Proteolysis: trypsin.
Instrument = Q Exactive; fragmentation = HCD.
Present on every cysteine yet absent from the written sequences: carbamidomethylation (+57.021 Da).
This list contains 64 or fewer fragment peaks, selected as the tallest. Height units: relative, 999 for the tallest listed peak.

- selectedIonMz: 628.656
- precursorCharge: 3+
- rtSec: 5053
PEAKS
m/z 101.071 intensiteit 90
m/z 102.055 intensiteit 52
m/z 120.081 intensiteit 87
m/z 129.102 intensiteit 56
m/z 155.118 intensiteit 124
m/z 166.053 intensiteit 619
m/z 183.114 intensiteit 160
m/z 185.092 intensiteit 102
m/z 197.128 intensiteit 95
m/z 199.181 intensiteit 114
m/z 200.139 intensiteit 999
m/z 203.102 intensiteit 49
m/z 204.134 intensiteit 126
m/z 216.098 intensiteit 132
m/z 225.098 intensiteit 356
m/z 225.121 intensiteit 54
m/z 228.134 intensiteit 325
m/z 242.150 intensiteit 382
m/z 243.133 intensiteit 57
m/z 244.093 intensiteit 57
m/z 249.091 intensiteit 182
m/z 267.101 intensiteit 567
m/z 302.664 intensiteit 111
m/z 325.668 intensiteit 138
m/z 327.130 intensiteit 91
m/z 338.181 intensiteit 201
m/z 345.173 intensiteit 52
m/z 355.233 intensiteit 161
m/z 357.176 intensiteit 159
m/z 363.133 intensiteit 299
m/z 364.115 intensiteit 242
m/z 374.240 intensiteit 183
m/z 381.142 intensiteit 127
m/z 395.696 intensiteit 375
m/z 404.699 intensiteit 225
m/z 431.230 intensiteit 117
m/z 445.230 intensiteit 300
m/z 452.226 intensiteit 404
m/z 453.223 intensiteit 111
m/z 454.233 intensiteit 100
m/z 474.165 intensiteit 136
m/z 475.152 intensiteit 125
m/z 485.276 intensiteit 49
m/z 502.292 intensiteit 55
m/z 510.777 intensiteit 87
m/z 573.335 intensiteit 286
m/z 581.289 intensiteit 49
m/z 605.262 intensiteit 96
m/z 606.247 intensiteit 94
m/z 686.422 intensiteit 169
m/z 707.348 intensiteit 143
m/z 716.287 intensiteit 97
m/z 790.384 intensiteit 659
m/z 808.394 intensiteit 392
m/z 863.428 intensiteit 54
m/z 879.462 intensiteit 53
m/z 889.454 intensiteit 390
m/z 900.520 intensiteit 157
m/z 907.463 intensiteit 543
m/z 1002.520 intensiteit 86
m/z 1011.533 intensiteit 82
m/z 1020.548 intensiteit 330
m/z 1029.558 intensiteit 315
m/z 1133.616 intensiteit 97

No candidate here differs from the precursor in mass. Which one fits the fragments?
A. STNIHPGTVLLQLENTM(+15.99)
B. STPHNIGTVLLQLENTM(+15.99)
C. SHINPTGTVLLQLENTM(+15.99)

C (SHINPTGTVLLQLENTM(+15.99)). Ion types: b and y; matched: 12 for A, 12 for B and 15 for C.

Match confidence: 99%
Matched peaks: immonium Q 101.071 | immonium E 102.055 | y1 166.053 | int IN-CO 200.139 | y2-CH4SO 203.102 | int NT 216.098 | b2 225.098 | int LE-H2O 225.121 | int IN 228.134 | int LQ 242.150 | int LE 243.133 | int EN 244.093 | y2-H2O 249.091 | y2 267.101 | b6(2+) 325.668 | b3 338.181 | b7-H2O(2+) 345.173 | int LLQ 355.233 | int LEN 357.176 | y3-H2O 363.133 | y3-NH3 364.115 | y3 381.142 | b8-H2O(2+) 395.696 | b8(2+) 404.699 | b9-H2O(2+) 445.230 | b4 452.226 | b9(2+) 454.233 | b10(2+) 510.777 | y5-H2O 605.262 | y5-NH3 606.247 | b7 707.348 | b8-H2O 790.384 | b8 808.394 | a9 879.462 | b9-H2O 889.454 | b9 907.463 | b10 1020.548 | b11 1133.616